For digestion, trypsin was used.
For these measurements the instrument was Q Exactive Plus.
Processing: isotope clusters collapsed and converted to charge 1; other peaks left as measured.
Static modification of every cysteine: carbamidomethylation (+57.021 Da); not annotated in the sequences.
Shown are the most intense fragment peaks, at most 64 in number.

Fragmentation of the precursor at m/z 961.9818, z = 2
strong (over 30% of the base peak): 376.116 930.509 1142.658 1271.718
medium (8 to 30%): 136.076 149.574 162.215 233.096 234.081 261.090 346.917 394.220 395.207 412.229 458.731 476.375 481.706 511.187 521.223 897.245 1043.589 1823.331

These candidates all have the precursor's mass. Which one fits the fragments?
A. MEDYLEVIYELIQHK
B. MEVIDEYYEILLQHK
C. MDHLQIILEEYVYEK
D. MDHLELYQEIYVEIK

Candidate A.

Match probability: 0.99
Ions assigned:
136.076	immonium Y
233.096	a(2)
261.090	b(2)
376.116	b(3)
394.220	y(3)-H2O
395.207	y(3)-NH3
412.229	y(3)
521.223	int(EDYL)
930.509	y(7)
1043.589	y(8)
1142.658	y(9)
1271.718	y(10)